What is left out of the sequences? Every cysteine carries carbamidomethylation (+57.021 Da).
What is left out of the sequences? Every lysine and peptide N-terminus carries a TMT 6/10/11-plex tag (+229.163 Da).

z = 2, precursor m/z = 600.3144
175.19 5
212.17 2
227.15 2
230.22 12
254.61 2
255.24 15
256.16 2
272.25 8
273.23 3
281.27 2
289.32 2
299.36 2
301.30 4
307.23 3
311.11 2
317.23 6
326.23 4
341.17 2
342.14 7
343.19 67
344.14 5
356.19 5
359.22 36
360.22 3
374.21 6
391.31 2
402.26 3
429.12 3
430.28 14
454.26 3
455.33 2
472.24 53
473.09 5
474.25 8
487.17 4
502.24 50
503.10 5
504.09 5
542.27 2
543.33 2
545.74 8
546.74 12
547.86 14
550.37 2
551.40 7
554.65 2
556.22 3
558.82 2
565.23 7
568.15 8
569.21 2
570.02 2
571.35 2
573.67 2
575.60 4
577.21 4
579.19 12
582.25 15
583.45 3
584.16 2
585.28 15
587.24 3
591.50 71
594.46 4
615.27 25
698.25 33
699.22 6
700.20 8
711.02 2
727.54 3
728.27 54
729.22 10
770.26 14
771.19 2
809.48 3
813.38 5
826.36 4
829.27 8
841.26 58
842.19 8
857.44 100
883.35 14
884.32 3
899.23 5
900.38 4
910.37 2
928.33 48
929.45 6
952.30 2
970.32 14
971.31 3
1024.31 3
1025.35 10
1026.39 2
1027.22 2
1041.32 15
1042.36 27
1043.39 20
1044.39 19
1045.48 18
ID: SGQPEEAPR (prob. 0.99)
Mods: only the fixed ones
Elemental formula: C47[13C]4H83N14[15N]O18
Calculated mass: 1198.6145 Da
Mass error: -0.2 ppm
Explained intensity: 53%
Source protein: Microtubule cross-linking factor 3 (Mtcl3, Q6NZL0)
Position in protein: 140-148
Precursor neutral mass: 1198.614 Da
Assigned peaks: {"y1": 175.19, "y2": 272.25, "y3": 343.19, "y4": 472.24, "y6": 698.25, "y7": 826.36, "y8": 883.35, "b1": 317.23, "b2": 374.21, "b3": 502.24, "b5": 728.27, "b6": 857.44, "b7": 928.33, "b8": 1025.35, "y4-H2O": 454.26, "b2-H2O": 356.19, "b4-NH3": 582.25, "b7-H2O": 910.37, "a3": 474.25, "precursor-H2O(2+)": 591.50, "y4 iso1": 473.09, "b3 iso1": 503.10, "b4-NH3 iso1": 583.45, "y6 iso1": 699.22, "b5 iso1": 729.22, "y8 iso1": 884.32, "b7 iso1": 929.45, "b8 iso1": 1026.39}

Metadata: The sample was obtained from Mus musculus. Digestion enzyme: trypsin. Peptides were fragmented with CID. Fragments were measured at unit resolution, so match them within 0.5 m/z.